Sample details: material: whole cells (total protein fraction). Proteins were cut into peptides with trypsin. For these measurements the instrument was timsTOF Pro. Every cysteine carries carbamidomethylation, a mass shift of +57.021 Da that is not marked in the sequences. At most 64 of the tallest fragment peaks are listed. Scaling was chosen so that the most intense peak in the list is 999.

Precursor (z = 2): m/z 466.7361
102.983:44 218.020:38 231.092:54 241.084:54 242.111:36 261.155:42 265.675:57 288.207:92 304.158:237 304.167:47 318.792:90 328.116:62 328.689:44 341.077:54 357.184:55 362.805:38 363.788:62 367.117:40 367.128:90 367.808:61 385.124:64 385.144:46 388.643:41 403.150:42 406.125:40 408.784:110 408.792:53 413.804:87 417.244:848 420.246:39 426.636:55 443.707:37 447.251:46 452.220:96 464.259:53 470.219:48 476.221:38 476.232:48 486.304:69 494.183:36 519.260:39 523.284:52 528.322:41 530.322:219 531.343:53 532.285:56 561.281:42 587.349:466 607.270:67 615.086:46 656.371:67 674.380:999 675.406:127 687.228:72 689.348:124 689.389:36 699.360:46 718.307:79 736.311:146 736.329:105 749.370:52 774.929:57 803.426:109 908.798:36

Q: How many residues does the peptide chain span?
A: It contains 8 residues.

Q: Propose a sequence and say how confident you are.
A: EESGIIER (high)

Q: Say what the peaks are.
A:
b2-H2O 241.084
y2 304.158
b3-H2O 328.116
y6-H2O^2 328.689
b4 403.150
y3 417.244
y4 530.322
y5 587.349
y6-H2O 656.371
y6 674.380
y7 803.426